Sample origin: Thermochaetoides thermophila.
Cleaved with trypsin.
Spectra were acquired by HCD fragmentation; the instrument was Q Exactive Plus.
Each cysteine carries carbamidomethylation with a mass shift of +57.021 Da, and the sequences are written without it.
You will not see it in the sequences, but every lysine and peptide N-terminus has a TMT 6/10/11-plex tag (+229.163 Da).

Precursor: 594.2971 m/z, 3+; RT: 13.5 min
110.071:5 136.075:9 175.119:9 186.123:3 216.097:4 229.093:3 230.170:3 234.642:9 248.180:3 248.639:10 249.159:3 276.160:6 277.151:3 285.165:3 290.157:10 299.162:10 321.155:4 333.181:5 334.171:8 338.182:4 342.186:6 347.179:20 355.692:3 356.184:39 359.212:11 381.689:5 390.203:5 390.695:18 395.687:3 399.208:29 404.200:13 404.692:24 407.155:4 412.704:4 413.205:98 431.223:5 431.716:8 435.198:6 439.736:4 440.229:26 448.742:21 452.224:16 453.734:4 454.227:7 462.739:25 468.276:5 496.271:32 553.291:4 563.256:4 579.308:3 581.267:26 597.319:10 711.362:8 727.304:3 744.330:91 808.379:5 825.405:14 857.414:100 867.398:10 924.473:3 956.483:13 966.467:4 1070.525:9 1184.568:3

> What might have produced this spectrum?
EHTNNVLYENYR
Probability: 99%
Close rivals: n/a

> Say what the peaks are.
imm H at 110.07, imm Y at 136.08, y1 at 175.12, internal TN at 216.10, internal NN at 229.09, whole tag at 230.17, b2++ at 248.64, b3-H2O++ at 290.16, b3++ at 299.16, y2-NH3 at 321.16, y2 at 338.18, b4-H2O++ at 347.18, b4++ at 356.18, b1 at 359.21, b5-H2O++ at 404.20, b5-NH3++ at 404.69, internal YEN at 407.16, b5++ at 413.21, y3-NH3 at 435.20, y3 at 452.22, b6-H2O++ at 453.73, b6-NH3++ at 454.23, b6++ at 462.74, a2 at 468.28, b2 at 496.27, y4-H2O at 563.26, b3-H2O at 579.31, y4 at 581.27, b3 at 597.32, b4 at 711.36, y5-NH3 at 727.30, y5 at 744.33, b5-NH3 at 808.38, b5 at 825.41, y6 at 857.41, b6 at 924.47, y7 at 956.48, y8 at 1070.53, y9 at 1184.57

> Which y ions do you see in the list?
y1, y2, y3, y4, y5, y6, y7, y8 and y9.